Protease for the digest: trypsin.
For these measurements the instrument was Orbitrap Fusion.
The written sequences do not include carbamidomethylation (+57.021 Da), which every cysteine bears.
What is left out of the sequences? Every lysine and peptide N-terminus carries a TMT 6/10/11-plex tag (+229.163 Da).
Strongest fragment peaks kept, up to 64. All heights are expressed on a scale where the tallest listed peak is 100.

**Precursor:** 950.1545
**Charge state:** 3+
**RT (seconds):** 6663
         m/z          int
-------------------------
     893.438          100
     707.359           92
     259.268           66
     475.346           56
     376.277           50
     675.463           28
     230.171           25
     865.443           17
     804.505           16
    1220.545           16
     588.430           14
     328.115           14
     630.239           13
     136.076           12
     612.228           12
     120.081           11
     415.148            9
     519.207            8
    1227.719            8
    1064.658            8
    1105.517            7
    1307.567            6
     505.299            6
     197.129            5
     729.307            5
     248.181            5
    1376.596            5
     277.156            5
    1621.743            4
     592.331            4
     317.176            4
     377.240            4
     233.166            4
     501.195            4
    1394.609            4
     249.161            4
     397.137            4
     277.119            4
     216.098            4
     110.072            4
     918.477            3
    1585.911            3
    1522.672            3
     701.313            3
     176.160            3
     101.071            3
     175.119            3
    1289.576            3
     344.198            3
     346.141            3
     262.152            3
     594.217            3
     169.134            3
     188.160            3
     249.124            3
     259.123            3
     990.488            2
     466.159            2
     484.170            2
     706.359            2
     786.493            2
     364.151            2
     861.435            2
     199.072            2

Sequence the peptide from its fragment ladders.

With m/z 950.1545 and charge 3+, the precursor has a neutral mass of 2847.442 Da.

y ions in order from the C-terminus, measured from water plus a proton (19.018):
y1 376.277: +357.259 = K(+229.16)
y2 475.346: +99.069 = V
y3 588.430: +113.084 = L/I
y4 675.463: +87.033 = S
y5 804.505: +129.042 = E
y7 1064.658: +260.153 = a mass that would fit F + L/I
y8 1227.719: +163.061 = Y
Interval from the last y ion to the full peptide (MH+): 1620.73 = residues left unassigned

b ladder, starting at 1.007 for a proton, read from the N-terminus:
b1 377.240: +376.233 = F with the terminal +229.16
b2 505.299: +128.059 = Q
b3 592.331: +87.032 = S
b4 707.359: +115.028 = D
b5 893.438: +186.079 = W
b6 990.488: +97.050 = P
b7 1105.517: +115.029 = maybe D
b8 1220.545: +115.028 = maybe D
b9 1307.567: +87.022 = S
b10 1394.609: +87.042 = S
b11 1522.672: +128.063 = Q
b12 1621.743: +99.071 = V

So far the sequence reads FQSDWP(115.029 Da)(115.028 Da)SSQVY(260.153 Da)ESLVK, with masses in place of the unread parts. L stands for leucine or isoleucine, which have the same mass.

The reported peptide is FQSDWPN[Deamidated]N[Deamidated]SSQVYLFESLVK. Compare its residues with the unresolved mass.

- N[Deamidated]: calculated 115.027, observed 115.029
- N[Deamidated]: calculated 115.027, observed 115.028
- LF: calculated 260.152, observed 260.153
The peptide's calculated mass is 2847.437 Da.

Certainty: 99%
Marked peaks: y1 +K = 376.277, y2 +V = 475.346, y3 +L = 588.430, y4 +S = 675.463, y5 +E = 804.505, y7 +LF = 1064.658, y8 +Y = 1227.719, b1 +F = 377.240, b2 +Q = 505.299, b3 +S = 592.331, b4 +D = 707.359, b5 +W = 893.438, b6 +P = 990.488, b7 +N[Deamidated] = 1105.517, b8 +N[Deamidated] = 1220.545, b9 +S = 1307.567, b10 +S = 1394.609, b11 +Q = 1522.672, b12 +V = 1621.743, y5-H2O = 786.493, b9-H2O = 1289.576, b10-H2O = 1376.596, a5 = 865.443, int QS = 216.098, int FE-CO = 249.124, int YL-CO = 249.161, int FE = 277.119, int YL = 277.156, int PN[Deamidated]N[Deamidated] = 328.115, int FES-H2O = 346.141, int FES = 364.151, int PN[Deamidated]N[Deamidated]S = 415.148, int PN[Deamidated]N[Deamidated]SSQ = 630.239, Q immonium = 101.071, F immonium = 120.081, Y immonium = 136.076, tag ion = 230.171